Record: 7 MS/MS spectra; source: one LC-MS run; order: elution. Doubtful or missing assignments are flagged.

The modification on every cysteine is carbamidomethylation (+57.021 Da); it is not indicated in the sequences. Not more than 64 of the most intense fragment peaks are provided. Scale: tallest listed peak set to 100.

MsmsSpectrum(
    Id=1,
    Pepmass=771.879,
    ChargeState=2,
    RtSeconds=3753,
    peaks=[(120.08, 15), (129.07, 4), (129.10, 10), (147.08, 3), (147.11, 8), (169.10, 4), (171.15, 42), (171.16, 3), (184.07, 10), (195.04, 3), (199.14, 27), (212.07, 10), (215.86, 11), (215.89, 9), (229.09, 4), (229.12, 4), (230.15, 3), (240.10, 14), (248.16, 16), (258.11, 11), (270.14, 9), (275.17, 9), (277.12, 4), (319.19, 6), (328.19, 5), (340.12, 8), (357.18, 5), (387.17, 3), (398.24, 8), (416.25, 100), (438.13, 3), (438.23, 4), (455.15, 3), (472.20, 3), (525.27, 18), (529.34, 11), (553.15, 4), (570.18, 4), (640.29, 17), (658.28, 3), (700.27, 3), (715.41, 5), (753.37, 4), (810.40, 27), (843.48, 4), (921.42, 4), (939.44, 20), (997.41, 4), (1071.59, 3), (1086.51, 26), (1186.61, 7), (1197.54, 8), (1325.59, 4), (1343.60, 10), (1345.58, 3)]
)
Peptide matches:
1. NNQDDIQWIPATK: 0.99
Fragment ions: 147.11 y1 | 248.16 y2 | 319.19 y3 | 416.25 y4 | 529.34 y5 | 715.41 y6 | 843.48 y7 | 1071.59 y9 | 1186.61 y10 | 229.09 b2 | 129.10 y1-H2O | 230.15 y2-H2O | 398.24 y4-H2O | 212.07 b2-NH3 | 340.12 b3-NH3 | 455.15 b4-NH3 | 570.18 b5-NH3 | 997.41 b8-NH3 | 270.14 int. PAT | 357.18 int. DIQ | 472.20 int. QDDI
Probable second peptide in the scan: VVEQFEGLDSYGAK (2+), giving 199.14 b2 | 275.17 y3 | 328.19 b3 | 438.23 y4 | 525.27 y5 | 640.29 y6 | 753.37 y7 | 810.40 y8 | 939.44 y9 | 1086.51 y10

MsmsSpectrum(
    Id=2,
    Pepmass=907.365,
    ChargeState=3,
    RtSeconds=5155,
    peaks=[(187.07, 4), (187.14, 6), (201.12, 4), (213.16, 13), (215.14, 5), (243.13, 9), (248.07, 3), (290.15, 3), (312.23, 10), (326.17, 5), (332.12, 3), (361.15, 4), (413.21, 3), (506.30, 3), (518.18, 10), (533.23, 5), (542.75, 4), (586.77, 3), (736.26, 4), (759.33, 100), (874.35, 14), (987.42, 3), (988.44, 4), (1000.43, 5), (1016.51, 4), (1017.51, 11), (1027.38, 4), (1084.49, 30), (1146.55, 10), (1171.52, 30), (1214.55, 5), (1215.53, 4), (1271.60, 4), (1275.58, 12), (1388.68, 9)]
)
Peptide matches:
1. EGYGEM(ox)SCISCCVSPLDPENEDR: 0.90
Fragment ions: 290.15 y2 | 533.23 y4 | 759.33 y6 | 874.35 y7 | 1084.49 y9 | 542.75 y9++ | 1171.52 y10 | 187.07 b2 | 332.12 b3-H2O | 518.18 b5-H2O | 201.12 int. IS | 248.07 int. SC | 326.17 int. PLD | 361.15 int. SCI

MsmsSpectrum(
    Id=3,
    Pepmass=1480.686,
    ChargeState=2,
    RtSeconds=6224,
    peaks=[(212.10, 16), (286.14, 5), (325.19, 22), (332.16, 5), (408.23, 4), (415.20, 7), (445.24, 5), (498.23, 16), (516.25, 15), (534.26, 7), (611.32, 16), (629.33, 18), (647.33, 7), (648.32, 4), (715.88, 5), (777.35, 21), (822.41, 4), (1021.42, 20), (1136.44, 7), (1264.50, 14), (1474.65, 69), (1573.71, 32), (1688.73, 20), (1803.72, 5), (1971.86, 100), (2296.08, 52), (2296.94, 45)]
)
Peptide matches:
1. TFTTTLPNIPADDVPLGADEDENVEMR: 0.90
Fragment ions: 648.32 y5 | 777.35 y6 | 1021.42 y8 | 1136.44 y9 | 1264.50 y11 | 1474.65 y13 | 1573.71 y14 | 1688.73 y15 | 1971.86 y18 | 2296.08 y21 | 332.16 b3-H2O | 534.26 b5-H2O | 647.33 b6-H2O | 212.10 int. PN | 325.19 int. LPN

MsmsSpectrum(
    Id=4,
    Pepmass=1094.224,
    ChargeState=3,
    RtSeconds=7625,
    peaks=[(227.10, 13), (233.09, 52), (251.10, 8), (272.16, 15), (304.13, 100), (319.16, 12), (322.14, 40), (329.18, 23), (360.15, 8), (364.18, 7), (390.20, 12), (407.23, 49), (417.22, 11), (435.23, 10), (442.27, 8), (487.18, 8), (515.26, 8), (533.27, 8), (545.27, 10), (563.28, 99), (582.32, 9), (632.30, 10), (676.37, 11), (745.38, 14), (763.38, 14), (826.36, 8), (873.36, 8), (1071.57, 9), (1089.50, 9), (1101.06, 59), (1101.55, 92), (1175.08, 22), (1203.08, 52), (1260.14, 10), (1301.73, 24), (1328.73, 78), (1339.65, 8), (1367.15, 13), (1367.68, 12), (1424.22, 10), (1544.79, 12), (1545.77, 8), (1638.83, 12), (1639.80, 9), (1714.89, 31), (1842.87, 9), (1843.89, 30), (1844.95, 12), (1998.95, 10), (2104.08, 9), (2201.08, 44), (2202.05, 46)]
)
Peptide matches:
1. YSAILGSAIGFPEMEGLTDTRPLANLPFDGK: 0.90
Fragment ions: 319.16 y3 | 563.28 y5 | 676.37 y6 | 1071.57 y10 | 1328.73 y12 | 1544.79 y14 | 1714.89 y16 | 2104.08 y19 | 2201.08 y20 | 1101.06 y20++ | 1203.08 y22++ | 251.10 b2 | 322.14 b3 | 435.23 b4 | 545.27 y5-H2O | 233.09 b2-H2O | 304.13 b3-H2O | 417.22 b4-H2O | 745.38 b8-H2O | 407.23 a4 | 227.10 int. PE | 272.16 int. SAI | 329.18 int. LGSA | 360.15 int. PFD | 487.18 int. PEME | 1101.55 y20++ 13C

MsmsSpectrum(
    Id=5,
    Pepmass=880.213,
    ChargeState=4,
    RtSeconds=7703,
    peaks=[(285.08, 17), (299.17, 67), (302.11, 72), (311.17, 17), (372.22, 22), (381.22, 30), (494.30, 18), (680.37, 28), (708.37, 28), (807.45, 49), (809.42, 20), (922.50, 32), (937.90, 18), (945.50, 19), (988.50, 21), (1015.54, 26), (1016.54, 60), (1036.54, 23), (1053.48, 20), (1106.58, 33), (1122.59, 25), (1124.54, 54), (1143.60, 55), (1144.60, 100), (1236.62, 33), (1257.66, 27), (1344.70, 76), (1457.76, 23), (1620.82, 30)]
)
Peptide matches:
1. ISQADGVIIATPEHNHTIPSSLNSLLEWLSFK: 0.60
Fragment ions: 381.22 y3 | 494.30 y4 | 680.37 y5 | 809.42 y6 | 922.50 y7 | 1106.58 y30+++ | 311.17 b3-H2O | 708.37 b14-NH3++

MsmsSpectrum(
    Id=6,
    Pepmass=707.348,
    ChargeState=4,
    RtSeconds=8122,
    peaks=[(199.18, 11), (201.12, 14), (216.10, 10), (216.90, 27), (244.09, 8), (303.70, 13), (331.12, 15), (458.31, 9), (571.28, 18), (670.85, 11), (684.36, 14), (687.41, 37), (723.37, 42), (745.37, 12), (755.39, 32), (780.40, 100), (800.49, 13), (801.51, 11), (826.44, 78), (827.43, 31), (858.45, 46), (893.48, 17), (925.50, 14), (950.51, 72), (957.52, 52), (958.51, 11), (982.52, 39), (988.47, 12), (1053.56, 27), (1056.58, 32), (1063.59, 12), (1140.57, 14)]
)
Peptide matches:
1. TGWSDASLAVENALAAESAGVAALAMHGR: 0.90
Fragment ions: 571.28 y5 | 684.36 y6 | 755.39 y7 | 826.44 y8 | 925.50 y9 | 982.52 y10 | 1053.56 y11 | 1140.57 y12 | 670.85 y14++ | 988.47 b10 | 216.10 int. SAG

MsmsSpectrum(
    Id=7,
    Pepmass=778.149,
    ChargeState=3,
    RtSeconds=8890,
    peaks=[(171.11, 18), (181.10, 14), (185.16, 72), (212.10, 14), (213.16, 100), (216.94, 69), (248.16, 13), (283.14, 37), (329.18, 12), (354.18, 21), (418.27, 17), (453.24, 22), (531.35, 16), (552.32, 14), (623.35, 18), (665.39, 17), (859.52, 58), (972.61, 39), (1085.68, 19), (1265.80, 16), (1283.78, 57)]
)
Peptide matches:
1. VIIPNAAVVATPTLINTLIGLTK: 0.90
Fragment ions: 248.16 y2 | 418.27 y4 | 531.35 y5 | 859.52 y8 | 972.61 y9 | 1085.68 y10 | 1283.78 y12 | 213.16 b2 | 1265.80 y12-H2O | 185.16 a2 | 171.11 int. AV | 212.10 int. PN | 283.14 int. PNA | 329.18 int. INT | 354.18 int. PNAA | 453.24 int. PNAAV | 552.32 int. PNAAVV

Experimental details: The sample was prepared from Streptococcus mutans serotype C. Sample details: material: cytoplasmic membrane; medium: Terleckyj defined medium; genotype: srtA deletion. The peptides result from digestion with trypsin. Measurements were performed with Q Exactive HF as the instrument.